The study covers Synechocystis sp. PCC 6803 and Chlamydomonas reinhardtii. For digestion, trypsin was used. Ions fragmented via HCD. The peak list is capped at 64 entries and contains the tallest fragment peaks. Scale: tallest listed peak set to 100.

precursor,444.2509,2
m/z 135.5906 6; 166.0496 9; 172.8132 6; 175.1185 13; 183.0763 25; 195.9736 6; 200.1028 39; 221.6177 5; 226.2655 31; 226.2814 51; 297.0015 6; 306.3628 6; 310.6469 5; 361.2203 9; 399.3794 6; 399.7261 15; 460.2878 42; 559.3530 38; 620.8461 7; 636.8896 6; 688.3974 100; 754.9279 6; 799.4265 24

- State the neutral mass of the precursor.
  886.487 Da, from (m/z − 1.00728) × 2.

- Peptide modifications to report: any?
  No modifications to list.

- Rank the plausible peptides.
  AQEVVVSR - 0.99

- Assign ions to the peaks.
  m/z 688.3974: y6
m/z 460.2878: y4
m/z 200.1028: b2
m/z 559.3530: y5
m/z 183.0763: b2-NH3
m/z 799.4265: y7-NH3
m/z 399.7261: y7-H2O^2+
m/z 175.1185: y1
m/z 361.2203: y3

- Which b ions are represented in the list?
  b2.